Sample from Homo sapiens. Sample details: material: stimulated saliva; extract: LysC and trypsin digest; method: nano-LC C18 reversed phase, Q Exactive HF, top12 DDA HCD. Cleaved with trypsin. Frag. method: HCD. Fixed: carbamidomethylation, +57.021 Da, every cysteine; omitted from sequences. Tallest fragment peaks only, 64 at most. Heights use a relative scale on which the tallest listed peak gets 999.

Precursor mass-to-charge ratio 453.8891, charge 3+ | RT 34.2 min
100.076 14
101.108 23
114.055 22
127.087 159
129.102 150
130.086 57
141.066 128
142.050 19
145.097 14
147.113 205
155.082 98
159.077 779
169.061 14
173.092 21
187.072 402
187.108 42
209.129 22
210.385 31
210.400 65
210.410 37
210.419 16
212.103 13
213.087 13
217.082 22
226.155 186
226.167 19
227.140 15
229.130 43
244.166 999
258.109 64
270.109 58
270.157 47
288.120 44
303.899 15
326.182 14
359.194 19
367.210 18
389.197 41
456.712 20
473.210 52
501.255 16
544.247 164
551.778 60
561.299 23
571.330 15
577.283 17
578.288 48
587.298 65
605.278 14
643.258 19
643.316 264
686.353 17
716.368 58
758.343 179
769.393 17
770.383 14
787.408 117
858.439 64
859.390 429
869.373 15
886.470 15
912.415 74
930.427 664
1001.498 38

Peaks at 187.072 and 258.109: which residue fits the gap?
The peaks are 71.037 apart, matching alanine (A) with residue mass 71.037.

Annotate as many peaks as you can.
imm(K)	101.108
y1-H2O	129.102
y1-NH3	130.086
internal-AT-CO	145.097
y1	147.113
internal-AT-H2O	155.082
a2	159.077
b2-H2O	169.061
internal-AT	173.092
b2	187.072
internal-DP	213.087
internal-TD	217.082
y2-H2O	226.155
y2-NH3	227.140
y2	244.166
b3	258.109
internal-ATD-H2O	270.109
internal-ATD	288.120
y3	359.194
internal-SRND	473.210
y9++	501.255
y10++	551.778
y11-H2O++	578.288
y11++	587.298
y6	716.368
y7-H2O	769.393
y7-NH3	770.383
y7	787.408
y8	886.470
y9	1001.498

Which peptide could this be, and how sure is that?
DAATDVASRNDPK
Match probability: 0.99

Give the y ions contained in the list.
y1, y2, y3, y6, y7, y8, y9, y10 and y11.

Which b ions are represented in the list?
b2 and b3.

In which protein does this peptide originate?
Protein-glutamine gamma-glutamyltransferase E (TGM3, Q08188), residues 202 to 214.